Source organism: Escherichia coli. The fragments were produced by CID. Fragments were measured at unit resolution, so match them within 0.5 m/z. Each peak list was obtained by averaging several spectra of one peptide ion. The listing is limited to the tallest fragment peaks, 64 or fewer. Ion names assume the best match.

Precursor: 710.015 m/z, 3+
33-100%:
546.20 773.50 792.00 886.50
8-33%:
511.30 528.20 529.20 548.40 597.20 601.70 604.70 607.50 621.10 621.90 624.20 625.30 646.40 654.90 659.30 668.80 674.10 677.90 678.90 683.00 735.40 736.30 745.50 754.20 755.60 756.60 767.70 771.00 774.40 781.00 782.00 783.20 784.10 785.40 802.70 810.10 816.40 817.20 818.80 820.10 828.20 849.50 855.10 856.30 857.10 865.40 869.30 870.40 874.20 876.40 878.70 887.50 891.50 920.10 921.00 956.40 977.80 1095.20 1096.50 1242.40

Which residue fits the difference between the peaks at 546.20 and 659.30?
The peaks are 113.10 apart, matching leucine or isoleucine (L/I) with residue mass 113.08.

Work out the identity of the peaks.
- 528.20: y4-H2O
- 546.20: y4
- 548.40: b10 2+
- 621.10: b5
- 621.90: b11 2+
- 654.90: y11 2+
- 659.30: y5
- 735.40: b13 2+
- 754.20: y13 2+
- 773.50: y6
- 774.40: y6 iso1
- 792.00: b14 2+
- 856.30: b15 2+
- 886.50: y7
- 887.50: y7 iso1
- 1242.40: b11

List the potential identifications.
VNFLM(ox)QAAM(ox)GFINIEQNR (confidence 99%)

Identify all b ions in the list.
b5, b10, b11, b13, b14 and b15.

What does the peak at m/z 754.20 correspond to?
m/z 754.20 is labelled y13 2+, which refers to the last 13 residues (QAAMGFINIEQNR), charge 2+.